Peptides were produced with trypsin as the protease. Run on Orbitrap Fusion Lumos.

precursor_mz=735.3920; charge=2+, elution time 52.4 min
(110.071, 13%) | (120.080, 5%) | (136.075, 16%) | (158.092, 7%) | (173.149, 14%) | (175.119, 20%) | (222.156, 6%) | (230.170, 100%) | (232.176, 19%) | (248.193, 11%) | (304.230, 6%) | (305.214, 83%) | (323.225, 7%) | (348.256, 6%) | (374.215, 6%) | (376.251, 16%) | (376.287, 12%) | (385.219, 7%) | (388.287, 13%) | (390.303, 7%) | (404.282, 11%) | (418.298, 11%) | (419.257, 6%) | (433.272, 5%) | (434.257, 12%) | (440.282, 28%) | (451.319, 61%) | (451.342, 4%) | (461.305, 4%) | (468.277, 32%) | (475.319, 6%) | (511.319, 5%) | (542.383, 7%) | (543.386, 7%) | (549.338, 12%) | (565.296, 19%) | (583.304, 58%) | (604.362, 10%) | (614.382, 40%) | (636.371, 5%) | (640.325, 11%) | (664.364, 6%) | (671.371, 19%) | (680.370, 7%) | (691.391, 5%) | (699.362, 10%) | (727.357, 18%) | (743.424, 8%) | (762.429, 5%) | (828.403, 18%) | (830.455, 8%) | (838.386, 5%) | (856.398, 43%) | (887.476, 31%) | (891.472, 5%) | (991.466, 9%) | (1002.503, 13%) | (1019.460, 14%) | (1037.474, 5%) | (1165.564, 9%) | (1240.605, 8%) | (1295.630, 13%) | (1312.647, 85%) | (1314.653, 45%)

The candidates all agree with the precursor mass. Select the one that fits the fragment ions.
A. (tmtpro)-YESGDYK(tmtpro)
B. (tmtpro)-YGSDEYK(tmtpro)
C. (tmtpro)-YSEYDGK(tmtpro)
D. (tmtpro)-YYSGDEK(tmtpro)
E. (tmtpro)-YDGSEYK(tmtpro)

(tmtpro)-YDGSEYK(tmtpro), listed as E. Count the b and y ions that match: 6 for A, 8 for B, 4 for C, 4 for D and 12 for E.

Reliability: confident, 99%
What each peak is:
y1: 451.32
y2: 614.38
y3: 743.42
y4: 830.46
y5: 887.48
y6: 1002.50
b1: 468.28
b2: 583.30
b3: 640.33
b4: 727.36
b5: 856.40
b6: 1019.46
b2-H2O: 565.30
b5-H2O: 838.39
a1: 440.28
a4: 699.36
a5: 828.40
a6: 991.47
immonium Y: 136.08
whole tag: 305.21